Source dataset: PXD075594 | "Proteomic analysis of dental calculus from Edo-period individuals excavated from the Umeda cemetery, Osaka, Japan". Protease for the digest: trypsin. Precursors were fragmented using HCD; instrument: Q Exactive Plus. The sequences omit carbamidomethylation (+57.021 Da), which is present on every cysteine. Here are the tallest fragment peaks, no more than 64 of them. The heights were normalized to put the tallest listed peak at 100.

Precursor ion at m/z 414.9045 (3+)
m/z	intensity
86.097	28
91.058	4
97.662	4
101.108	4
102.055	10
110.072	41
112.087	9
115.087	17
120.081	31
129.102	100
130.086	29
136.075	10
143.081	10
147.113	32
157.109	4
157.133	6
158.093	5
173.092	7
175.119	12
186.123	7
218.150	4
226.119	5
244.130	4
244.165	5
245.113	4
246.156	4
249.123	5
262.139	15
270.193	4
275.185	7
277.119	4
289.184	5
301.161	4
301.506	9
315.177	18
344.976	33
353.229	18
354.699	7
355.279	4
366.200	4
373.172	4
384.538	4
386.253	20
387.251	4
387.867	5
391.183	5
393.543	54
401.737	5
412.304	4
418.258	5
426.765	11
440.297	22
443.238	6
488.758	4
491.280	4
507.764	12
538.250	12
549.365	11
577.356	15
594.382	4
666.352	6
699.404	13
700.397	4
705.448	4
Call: RLIGHKFEDK
Conf.: 0.99
Molecular formula: C56H91N17O15
Theoretical neutral mass: 1241.6881 Da
Intensity explained: 57%
Backbone bonds with an ion: 7 of 9
Measured neutral mass: 1241.692 Da
Order taken from the database: R1-L2, I3-G4
Marked peaks:
mz,ion
147.113,y1
262.139,y2
391.183,y3
538.250,y4
666.352,y5
270.193,b2
440.297,b4
577.356,b5
289.184,b5^2
705.448,b6
353.229,b6^2
426.765,b7^2
491.280,b8^2
129.102,y1-H2O
130.086,y1-NH3
244.130,y2-H2O
245.113,y2-NH3
373.172,y3-H2O
418.258,b7-NH3^2
355.279,a3
412.304,a4
549.365,a5
86.097,L/I immonium
101.108,K immonium
102.055,E immonium
110.072,H immonium
112.087,R-NH3 immonium
120.081,F immonium